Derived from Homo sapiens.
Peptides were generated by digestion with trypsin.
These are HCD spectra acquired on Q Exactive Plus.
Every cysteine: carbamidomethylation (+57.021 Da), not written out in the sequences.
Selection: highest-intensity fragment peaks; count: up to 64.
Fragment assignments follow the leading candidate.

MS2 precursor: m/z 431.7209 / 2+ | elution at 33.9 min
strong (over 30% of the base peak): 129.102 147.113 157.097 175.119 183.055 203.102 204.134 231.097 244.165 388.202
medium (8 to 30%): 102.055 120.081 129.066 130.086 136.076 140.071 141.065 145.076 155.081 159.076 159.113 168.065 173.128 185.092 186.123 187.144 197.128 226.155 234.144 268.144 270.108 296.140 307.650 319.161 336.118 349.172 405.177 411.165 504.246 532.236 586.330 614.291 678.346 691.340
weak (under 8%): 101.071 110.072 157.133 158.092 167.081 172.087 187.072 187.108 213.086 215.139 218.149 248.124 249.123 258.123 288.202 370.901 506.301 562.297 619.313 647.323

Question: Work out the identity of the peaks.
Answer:
y1-18: 129.102
y1-17: 130.086
imm. Y: 136.076
y1: 147.113
a2: 157.097
b2-18: 167.081
b2: 185.092
y2-18: 226.155
y2: 244.165
internal PGD: 270.108
internal GDY: 336.118
y7^2: 388.202
y4: 506.301
internal PGDYV: 532.236
y6: 678.346

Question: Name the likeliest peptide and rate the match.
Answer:
1. SPGDYVPK	0.99